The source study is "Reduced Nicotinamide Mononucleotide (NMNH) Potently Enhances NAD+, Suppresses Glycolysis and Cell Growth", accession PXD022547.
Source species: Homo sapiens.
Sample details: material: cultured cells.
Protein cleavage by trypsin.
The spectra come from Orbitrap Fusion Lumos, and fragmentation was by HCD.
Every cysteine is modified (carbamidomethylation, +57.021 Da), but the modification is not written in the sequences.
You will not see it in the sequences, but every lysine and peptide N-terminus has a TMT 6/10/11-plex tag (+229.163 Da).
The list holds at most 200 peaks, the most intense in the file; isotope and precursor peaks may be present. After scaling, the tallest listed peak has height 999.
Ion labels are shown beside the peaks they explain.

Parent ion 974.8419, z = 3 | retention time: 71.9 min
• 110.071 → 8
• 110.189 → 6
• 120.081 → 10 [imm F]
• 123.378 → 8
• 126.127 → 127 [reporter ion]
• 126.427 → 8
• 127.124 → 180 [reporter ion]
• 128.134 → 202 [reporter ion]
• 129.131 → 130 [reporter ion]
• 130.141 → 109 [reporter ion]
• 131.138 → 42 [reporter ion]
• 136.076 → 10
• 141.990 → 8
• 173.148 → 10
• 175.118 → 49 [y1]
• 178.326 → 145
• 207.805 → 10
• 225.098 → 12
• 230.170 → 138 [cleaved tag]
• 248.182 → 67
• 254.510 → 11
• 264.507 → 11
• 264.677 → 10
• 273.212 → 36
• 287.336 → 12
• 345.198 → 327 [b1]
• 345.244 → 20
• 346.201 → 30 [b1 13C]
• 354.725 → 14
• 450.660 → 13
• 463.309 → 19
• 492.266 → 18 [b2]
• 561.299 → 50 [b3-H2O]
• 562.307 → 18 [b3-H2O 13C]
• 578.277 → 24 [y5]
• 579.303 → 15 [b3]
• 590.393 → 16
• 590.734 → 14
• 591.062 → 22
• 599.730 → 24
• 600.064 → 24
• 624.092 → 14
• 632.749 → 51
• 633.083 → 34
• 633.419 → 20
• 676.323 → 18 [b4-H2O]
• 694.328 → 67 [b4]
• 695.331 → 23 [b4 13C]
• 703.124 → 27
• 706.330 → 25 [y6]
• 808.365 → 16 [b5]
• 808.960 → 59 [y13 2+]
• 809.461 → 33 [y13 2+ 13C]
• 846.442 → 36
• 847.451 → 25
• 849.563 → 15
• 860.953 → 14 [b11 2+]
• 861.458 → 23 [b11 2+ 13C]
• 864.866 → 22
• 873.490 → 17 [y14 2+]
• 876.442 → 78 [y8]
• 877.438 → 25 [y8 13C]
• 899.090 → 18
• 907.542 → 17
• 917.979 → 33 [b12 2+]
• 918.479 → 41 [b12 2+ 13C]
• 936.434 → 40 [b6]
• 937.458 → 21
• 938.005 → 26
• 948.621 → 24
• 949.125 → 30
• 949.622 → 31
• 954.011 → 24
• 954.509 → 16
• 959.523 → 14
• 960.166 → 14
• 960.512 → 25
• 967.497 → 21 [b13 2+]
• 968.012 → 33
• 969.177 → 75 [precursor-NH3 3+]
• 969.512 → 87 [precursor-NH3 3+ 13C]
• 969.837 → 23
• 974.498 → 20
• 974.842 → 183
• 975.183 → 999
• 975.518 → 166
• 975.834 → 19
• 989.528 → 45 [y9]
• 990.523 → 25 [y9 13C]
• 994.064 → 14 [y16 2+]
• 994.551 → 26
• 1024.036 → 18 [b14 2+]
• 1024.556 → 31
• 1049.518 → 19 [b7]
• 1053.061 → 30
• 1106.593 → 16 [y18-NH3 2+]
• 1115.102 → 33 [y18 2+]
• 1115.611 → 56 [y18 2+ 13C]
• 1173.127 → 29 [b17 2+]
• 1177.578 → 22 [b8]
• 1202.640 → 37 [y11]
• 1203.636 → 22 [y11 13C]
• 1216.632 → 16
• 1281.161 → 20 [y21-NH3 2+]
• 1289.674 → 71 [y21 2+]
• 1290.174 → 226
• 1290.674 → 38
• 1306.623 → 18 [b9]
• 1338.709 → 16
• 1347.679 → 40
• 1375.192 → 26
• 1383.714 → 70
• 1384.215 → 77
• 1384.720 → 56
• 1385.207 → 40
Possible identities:
#1 N(deam)FSDNQLQEGKNVIGLQMGTNR [99%]
Calculated monoisotopic mass: 2921.5071 Da
Bonds covered: 16 of 21
Protein match: Transgelin-2 (TAGLN2, P37802)
Position in protein: 161-182
Observed mass: 2921.504 Da
Order taken from the database: G10-K11, G15-L16, M18-N21